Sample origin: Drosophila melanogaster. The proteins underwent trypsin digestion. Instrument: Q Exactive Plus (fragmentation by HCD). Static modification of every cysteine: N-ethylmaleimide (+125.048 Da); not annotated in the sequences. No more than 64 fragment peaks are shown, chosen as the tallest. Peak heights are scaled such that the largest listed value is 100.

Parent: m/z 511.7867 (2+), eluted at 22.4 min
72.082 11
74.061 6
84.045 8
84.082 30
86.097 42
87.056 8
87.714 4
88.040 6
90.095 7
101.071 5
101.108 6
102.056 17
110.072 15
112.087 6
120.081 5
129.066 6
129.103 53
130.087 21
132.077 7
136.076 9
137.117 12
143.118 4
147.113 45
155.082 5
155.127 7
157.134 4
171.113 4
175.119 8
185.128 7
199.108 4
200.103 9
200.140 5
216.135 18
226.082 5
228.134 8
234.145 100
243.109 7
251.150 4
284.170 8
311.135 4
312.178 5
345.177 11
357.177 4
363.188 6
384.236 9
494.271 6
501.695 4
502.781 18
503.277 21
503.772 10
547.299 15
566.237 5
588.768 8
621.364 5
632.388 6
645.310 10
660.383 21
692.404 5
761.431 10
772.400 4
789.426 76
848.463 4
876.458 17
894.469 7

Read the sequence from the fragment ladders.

Precursor neutral mass is 1021.559 Da (m/z 511.7867, charge state 2+).

Reading the y ions from the C-terminus, with water plus a proton (19.018) as the start:
y1 147.113: +128.095 = K
y2 234.145: +87.032 = S
y3 363.188: +129.043 = E
Between the last y ion and the whole peptide (MH+): 659.38 = residues not identified by this step

Here is the b series, read from the N-terminus and starting from a proton (1.007):
b 384.236: +383.229 = residues not identified by this step
b 547.299: +163.063 = Y
b 660.383: +113.084 = L/I
b 789.426: +129.043 = E
b 876.458: +87.032 = S
Taking water and the last b ion from MH+ leaves 128.10 = K

Partial sequence: <383.229>YLESK. Each L may be isoleucine.

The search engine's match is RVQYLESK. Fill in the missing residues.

383.229 = RVQ (calculated 383.228)
Total: 1021.556 Da calculated, 1021.559 Da from the precursor.

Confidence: 99%
Fragment ions: immonium V (72.082); immonium E-H2O (84.045); immonium K-NH3 (84.082); immonium L/I (86.097); immonium Q (101.071); immonium K (101.108); immonium E (102.056); immonium R-NH3 (112.087); y1-H2O (129.103); y1-NH3 (130.087); immonium Y (136.076); y1 (147.113); int VQ-CO (200.140); y2-H2O (216.135); int VQ (228.134); y2 (234.145); y3-H2O (345.177); y3 (363.188); b3 (384.236); precursor-H2O²⁺ (502.781); precursor-NH3²⁺ (503.277); b4 (547.299); a5 (632.388); b5 (660.383); a6 (761.431); b6-NH3 (772.400); b6 (789.426); a7 (848.463); b7 (876.458)